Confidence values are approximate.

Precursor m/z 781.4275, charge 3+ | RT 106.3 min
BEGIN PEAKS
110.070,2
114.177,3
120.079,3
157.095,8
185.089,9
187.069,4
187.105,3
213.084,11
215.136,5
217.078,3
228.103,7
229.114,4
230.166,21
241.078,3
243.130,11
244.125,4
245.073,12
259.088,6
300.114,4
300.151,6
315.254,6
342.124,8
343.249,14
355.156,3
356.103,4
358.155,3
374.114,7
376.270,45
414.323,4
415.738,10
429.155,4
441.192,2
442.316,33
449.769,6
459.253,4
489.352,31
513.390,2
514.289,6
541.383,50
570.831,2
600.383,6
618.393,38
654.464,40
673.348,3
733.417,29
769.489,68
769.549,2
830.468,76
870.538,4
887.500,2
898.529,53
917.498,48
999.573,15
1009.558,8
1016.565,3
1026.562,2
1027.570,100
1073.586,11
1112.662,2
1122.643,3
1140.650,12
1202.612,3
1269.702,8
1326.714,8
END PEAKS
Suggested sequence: (+229.16)-LVVLDEELEGVSPDELK(+229.16)
Probability correct: 99%
Close rivals: none in contention
Molecular formula: C99[13C]8H178N20[15N]2O35
Theoretical neutral mass: 2341.3034 Da
Mass error: -18.2 ppm
Explained intensity: 95%
Bond coverage: 16 of 16
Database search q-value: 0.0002
Protein match: Glia maturation factor beta (Gmfb, Q9CQI3)
Taxon: Mus musculus
Order taken from the database: none
Explained peaks:
b_7 1027.570
y_5 830.468
b_5 769.489
b_6 898.529
b_3 541.383
y_6 917.498
y_1 376.270
b_4 654.464
y_3 618.393
b_2 442.316
y_2 489.352
y_4 733.417
whole tag 230.166
a_7 999.573
b_1 343.249
int DE 245.073
b_8 1140.650
int EL 243.130
y_8 1073.586
int PD 213.084
y_5++ 415.738
int SP 185.089
b_9 1269.702
b_7-H2O 1009.558
int GV 157.095
int PDE 342.124
b_10 1326.714
int DEE 374.114
y_3-H2O 600.383
int EE 259.088
a_1 315.254
int LEG 300.151
int EL-CO 215.136
int GVS 244.125
int SPD 300.114
a_6 870.538
int LD 229.114
int EG 187.069
int SPDE 429.155
y_6++ 459.253
a_2 414.323
int DEE-H2O 356.103
int VS 187.105
int EE-H2O 241.078
b_8-H2O 1122.643
int LDE 358.155
int DE-CO 217.078
y_7 1016.565
a_3 513.390
a_8 1112.662

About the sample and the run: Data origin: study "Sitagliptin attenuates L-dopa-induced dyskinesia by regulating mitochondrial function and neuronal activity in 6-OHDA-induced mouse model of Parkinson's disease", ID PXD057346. The sample originates from Mus musculus. Experimental condition: run type: fraction series; material: striatum; mixed conditions: vehicle + L-dopa and sitagliptin + L-dopa; fraction: fraction 11. Digestion was done with trypsin. The mass spectrometer used was Orbitrap Exploris 240, with HCD as the fragmentation method.